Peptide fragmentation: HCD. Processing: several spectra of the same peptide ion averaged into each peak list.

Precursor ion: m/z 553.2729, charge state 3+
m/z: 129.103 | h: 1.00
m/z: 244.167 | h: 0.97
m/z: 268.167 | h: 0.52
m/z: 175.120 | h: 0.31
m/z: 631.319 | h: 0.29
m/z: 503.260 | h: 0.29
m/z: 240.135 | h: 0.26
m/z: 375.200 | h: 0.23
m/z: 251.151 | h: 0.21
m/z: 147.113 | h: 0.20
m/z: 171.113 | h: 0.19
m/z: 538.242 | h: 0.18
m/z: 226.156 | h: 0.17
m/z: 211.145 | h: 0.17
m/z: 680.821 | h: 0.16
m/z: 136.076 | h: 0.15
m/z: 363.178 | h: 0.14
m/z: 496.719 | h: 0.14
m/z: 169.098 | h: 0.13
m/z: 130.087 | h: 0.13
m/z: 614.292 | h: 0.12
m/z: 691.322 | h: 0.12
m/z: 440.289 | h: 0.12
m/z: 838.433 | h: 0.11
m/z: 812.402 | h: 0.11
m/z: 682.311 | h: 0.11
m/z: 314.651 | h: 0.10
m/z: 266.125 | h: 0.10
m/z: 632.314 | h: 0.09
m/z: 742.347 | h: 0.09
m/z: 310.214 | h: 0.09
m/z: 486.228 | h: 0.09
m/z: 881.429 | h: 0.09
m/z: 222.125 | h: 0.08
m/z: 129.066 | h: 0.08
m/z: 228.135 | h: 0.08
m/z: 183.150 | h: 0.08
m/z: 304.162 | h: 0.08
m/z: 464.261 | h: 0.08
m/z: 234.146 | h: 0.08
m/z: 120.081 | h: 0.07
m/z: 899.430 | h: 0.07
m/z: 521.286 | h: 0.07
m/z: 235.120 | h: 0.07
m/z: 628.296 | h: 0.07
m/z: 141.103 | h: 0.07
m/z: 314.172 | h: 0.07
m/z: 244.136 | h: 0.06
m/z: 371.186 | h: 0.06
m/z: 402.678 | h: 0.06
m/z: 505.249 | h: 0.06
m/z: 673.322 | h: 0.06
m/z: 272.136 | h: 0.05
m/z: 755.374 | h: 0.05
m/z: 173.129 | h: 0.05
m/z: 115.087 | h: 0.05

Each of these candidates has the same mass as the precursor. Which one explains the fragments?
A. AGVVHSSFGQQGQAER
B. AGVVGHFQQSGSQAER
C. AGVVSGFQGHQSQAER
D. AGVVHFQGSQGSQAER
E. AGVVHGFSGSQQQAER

E

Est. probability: 99%
Explained peaks: y(1) (175.120) | y(5) (631.319) | y(4) (503.260) | y(3) (375.200) | y(5)-NH3 (614.292) | b(9) (812.402) | y(5) iso1 (632.314) | b(15)²⁺ (742.347) | y(4)-NH3 (486.228) | b(10)-H2O (881.429) | b(2) (129.066) | b(3) (228.135) | y(2) (304.162) | b(5) (464.261) | imm(F) (120.081) | b(10) (899.430) | b(6) (521.286) | y(6)-H2O²⁺ (371.186) | b(11)-H2O²⁺ (505.249) | b(8) (755.374)